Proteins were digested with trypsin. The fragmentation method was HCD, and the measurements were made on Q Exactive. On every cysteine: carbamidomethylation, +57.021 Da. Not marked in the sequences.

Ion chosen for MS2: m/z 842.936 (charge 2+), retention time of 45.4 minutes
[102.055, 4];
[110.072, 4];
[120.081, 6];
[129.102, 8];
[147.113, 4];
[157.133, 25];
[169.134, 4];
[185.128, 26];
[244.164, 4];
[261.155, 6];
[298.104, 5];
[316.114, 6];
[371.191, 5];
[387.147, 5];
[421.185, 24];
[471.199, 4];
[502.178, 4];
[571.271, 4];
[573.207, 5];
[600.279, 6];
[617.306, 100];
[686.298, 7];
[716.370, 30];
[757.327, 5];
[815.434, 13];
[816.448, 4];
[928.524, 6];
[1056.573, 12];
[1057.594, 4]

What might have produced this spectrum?
AIADEEGAIVVPVCNK (0.99)

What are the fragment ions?
617.31 y_5
716.37 y_6
185.13 b_2
157.13 a_2
421.19 y_3
815.43 y_7
1056.57 y_10
129.10 y_1-H2O
686.30 b_7
316.11 internal ADE
261.16 y_2
928.52 y_8
600.28 y_5-NH3
298.10 internal ADE-H2O
757.33 b_8
371.19 b_4
387.15 internal EEGA
471.20 internal PVCN
147.11 y_1
102.06 E immonium

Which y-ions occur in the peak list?
y1, y2, y3, y5, y6, y7, y8 and y10.

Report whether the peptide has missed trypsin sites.
Zero.